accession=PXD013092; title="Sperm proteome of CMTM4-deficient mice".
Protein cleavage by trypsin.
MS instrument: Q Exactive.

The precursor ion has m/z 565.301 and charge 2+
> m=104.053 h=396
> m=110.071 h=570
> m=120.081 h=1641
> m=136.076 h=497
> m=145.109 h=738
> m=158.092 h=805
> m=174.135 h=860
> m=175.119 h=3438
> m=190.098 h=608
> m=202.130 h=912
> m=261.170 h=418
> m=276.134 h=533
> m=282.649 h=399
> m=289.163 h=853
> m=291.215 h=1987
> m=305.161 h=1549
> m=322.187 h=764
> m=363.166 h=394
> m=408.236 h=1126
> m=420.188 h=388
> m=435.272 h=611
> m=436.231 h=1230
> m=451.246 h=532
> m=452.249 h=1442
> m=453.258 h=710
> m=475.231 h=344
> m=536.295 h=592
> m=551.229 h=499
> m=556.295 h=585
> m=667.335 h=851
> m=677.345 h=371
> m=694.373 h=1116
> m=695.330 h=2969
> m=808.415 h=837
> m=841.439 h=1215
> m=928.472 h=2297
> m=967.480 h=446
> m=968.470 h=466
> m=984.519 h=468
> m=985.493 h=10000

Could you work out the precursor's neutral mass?
From (m/z − 1.00728) × 2 we get 1128.587 Da.

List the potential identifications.
[iTRAQ4plex]-GSFQMIFR
Probability correct: 99%

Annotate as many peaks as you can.
y1 (175.119), y2 (322.187), y3 (435.272), y5 (694.373), y6 (841.439), y7 (928.472), b1 (202.130), b2 (289.163), b3 (436.231), b5 (695.330), b6 (808.415), y1-NH3 (158.092), y2-NH3 (305.161), y5-NH3 (677.345), a1 (174.135), a2 (261.170), a3 (408.236), a5 (667.335), p-H2O^2+ (556.295), internal-FQ (276.134), internal-SFQ (363.166), Imm-M (104.053), Imm-F (120.081), whole tag (145.109)

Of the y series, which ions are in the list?
y1, y2, y3, y5, y6 and y7.